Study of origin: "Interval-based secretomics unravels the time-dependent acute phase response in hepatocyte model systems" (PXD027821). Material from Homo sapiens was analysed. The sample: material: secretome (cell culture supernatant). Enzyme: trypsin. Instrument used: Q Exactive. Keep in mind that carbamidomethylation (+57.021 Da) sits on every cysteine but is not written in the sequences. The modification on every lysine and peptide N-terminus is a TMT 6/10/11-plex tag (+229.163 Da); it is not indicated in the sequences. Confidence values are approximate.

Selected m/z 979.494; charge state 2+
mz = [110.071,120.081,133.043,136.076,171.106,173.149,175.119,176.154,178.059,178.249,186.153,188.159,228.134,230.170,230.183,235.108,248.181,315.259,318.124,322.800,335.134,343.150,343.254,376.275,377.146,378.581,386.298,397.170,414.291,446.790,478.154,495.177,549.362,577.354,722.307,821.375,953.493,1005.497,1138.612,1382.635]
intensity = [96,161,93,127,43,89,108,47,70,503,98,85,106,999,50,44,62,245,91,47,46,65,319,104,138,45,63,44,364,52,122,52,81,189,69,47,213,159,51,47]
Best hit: LAYFNDIAVGAVCCR, probability 0.99
Mods: only the fixed ones; Molecular formula: C83[13C]4H137N22[15N]O24S2; Monoisotopic mass: 1956.9753 Da; Matched intensity: 70%; Backbone bonds with an ion: 8 of 14; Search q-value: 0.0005; Observed mass: 1956.973 Da; Order not fixed by the main ion series: F4-D6, I7-A8, G10-V12
Annotation: {"175.119": "y1", "495.177": "y3", "722.307": "y6", "821.375": "y7", "1005.497": "y9", "343.254": "b1", "414.291": "b2", "577.354": "b3", "953.493": "b6", "318.124": "y2-NH3", "478.154": "y3-NH3", "315.259": "a1", "386.298": "a2", "549.362": "a3", "228.134": "internal AVG", "235.108": "internal AY", "377.146": "internal FND", "120.081": "imm(F)", "133.043": "imm(C(cam))", "136.076": "imm(Y)", "230.170": "intact tag"}